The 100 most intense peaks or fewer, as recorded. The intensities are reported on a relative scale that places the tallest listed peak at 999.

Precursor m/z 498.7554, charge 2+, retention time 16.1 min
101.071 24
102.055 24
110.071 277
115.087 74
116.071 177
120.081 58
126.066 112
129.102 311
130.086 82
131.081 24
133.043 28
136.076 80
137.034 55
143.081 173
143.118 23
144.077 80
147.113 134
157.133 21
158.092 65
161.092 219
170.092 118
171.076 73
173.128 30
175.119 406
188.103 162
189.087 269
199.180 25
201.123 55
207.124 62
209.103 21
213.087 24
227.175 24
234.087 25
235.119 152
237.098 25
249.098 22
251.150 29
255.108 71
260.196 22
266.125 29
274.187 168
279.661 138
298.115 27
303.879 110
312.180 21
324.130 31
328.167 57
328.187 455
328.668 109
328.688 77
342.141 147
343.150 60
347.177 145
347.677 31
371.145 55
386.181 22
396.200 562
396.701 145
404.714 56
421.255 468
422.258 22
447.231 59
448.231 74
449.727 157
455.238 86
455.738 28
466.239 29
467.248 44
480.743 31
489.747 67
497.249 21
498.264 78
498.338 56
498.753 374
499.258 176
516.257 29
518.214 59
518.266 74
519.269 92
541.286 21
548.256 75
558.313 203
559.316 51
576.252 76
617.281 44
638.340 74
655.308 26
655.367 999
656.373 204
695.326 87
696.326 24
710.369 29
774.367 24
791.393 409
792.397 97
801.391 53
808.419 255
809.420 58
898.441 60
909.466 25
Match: STH[+15.9949]PHFVR 0.90
Calculated mass: 995.4937 Da
Mass error: +2.5 ppm
Matched intensity: 66%
Cleavages seen: 7 of 7
Stretches of unproven order: none
Fragment matches: y1 = 175.119, y2 = 274.187, y3 = 421.255, y4 = 558.313, y4^2 = 279.661, y5 = 655.367, y5^2 = 328.187, y6 = 808.419, y6^2 = 404.714, y7 = 909.466, y7^2 = 455.238, b2 = 189.087, b3 = 342.141, b5 = 576.252, y1-17 = 158.092, y4-17 = 541.286, y5-17 = 638.340, y6-17 = 791.393, y6-17^2 = 396.200, b2-18 = 171.076, b3-18 = 324.130, a2 = 161.092, a5 = 548.256, precursor-18^2 = 489.747, precursor^2 = 498.753, internal PH-28 = 207.124, internal PH = 235.119, internal TH[+15.9949]-18 = 237.098, internal TH[+15.9949] = 255.108, imm H = 110.071, imm F = 120.081, y5^2+i = 328.688, y6-17^2+i = 396.701, y3+i = 422.258, y7^2+i = 455.738, precursor^2+i = 499.258, y4+i = 559.316, y5+i = 656.373, y6-17+i = 792.397, y6+i = 809.420

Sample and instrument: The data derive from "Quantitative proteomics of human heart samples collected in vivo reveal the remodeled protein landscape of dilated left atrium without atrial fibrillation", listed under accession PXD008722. Organism: Homo sapiens. The sample: material: right atrium biopsy; clinical group: mitral valve regurgitation; fraction: 4. The proteins had been digested by trypsin. Note that the data were acquired on Q Exactive with HCD fragmentation.